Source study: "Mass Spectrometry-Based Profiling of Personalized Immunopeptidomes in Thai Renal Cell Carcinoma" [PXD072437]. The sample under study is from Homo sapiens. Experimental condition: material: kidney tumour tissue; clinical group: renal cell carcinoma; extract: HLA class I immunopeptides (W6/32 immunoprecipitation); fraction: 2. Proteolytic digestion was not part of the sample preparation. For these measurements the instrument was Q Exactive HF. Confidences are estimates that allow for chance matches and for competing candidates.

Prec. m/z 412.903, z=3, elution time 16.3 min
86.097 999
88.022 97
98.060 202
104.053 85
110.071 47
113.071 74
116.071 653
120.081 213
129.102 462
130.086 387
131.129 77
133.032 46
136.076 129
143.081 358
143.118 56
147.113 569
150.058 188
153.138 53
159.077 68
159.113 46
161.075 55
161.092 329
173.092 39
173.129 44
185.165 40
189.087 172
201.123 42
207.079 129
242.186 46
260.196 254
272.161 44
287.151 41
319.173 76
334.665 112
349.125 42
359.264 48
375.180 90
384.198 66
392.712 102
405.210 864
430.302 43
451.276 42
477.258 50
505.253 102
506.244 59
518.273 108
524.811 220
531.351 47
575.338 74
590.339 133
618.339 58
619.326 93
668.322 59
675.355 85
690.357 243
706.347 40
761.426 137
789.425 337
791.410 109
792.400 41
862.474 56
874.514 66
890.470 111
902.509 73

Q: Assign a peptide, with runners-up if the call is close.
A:
* STFRVDTAVIK - firm

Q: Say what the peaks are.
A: 86.10 imm L/I | 120.08 imm F | 129.10 y1-H2O | 130.09 y1-NH3 | 147.11 y1 | 161.09 a2 | 189.09 b2 | 242.19 y2-H2O | 260.20 y2 | 272.16 internal TAV | 359.26 y3 | 430.30 y4 | 451.28 y8²⁺ | 518.27 internal FRVD | 524.81 y9²⁺ | 531.35 y5 | 575.34 y10²⁺ | 706.35 b6

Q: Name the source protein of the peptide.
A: Eukaryotic translation initiation factor 4 gamma 3 (EIF4G3, O43432), residues 1480 to 1490.

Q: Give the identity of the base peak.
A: Ion imm L/I is the peak at m/z 86.097: the immonium ion of leucine or isoleucine.

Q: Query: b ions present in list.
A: b2 and b6.

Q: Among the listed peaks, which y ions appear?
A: y1, y2, y3, y4, y5, y8, y9 and y10.